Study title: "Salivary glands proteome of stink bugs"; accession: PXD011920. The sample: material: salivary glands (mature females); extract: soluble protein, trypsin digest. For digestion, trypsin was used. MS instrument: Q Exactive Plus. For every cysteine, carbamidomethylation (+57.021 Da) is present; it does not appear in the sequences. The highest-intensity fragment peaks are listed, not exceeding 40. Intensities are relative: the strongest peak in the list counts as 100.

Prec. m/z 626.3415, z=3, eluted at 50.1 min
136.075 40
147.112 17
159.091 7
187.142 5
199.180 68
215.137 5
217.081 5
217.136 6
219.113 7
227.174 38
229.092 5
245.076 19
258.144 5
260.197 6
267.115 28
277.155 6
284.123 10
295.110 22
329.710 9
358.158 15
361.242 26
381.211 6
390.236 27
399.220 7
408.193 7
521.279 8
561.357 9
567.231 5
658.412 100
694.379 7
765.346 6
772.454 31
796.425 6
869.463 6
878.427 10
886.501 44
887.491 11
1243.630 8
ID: LLYMIDEINNPSITLK
Probability: 99%
Modifications: none | Bond coverage: 12 of 15 | Order taken from the database: D6-E7, S12-I13
Fragment annotation:
136.075 40 imm Y
147.112 17 y1
159.091 7 ?
187.142 5 int(IT-28)
199.180 68 a2
215.137 5 int(IT)
217.081 5 int(DE-28)
217.136 6 ?
219.113 7 ?
227.174 38 b2
229.092 5 int(NN)
245.076 19 int(DE)
258.144 5 ?
260.197 6 y2
267.115 28 int(YM-28)
277.155 6 int(LY)
284.123 10 ?
295.110 22 int(YM)
329.710 9 y6^2
358.158 15 int(IDE)
361.242 26 y3
381.211 6 ?
390.236 27 b3
399.220 7 int(PSIT)
408.193 7 int(LYM)
521.279 8 b4
561.357 9 y5
567.231 5 ?
658.412 100 y6
694.379 7 ?
765.346 6 ?
772.454 31 y7
796.425 6 ?
869.463 6 y8-17
878.427 10 b7
886.501 44 y8
887.491 11 ?
1243.630 8 y11